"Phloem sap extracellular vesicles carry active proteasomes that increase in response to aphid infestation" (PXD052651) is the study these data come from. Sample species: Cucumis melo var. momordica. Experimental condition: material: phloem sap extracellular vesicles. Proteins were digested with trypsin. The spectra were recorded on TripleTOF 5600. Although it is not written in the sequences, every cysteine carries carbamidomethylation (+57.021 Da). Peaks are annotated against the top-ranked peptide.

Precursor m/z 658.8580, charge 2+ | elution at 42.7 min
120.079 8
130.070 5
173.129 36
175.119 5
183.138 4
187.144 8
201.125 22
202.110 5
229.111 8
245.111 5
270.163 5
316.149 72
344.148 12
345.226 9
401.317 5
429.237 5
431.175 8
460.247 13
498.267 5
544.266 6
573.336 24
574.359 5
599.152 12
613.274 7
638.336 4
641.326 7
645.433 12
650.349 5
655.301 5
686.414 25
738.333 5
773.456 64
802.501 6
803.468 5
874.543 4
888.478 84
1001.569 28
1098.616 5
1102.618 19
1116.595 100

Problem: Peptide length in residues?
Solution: The peptide has 12 residues.

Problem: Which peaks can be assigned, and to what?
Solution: [(175.119, "y_1+ +R"), (345.226, "y_3+ +AV"), (460.247, "y_4+ +D"), (573.336, "y_5+ +I"), (686.414, "y_6+ +I"), (773.456, "y_7+ +S"), (888.478, "y_8+ +D"), (1001.569, "y_9+ +L"), (1116.595, "y_10+ +D"), (201.125, "b_2+ +SL"), (316.149, "b_3+ +D"), (429.237, "b_4+ +L"), (544.266, "b_5+ +D"), (613.274, "b_6-H2O+"), (173.129, "a_2+"), (650.349, "parent-NH3++"), (344.148, "internal DLD")]

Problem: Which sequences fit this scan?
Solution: SLDLDSIIDAVR [high, 99%]

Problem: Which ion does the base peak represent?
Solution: m/z 1116.595 is assigned as y_10+, that is, the last 10 residues (DLDSIIDAVR), charge 1+.

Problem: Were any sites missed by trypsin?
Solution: Count: 0.

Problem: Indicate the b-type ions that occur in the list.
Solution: b2, b3, b4 and b5.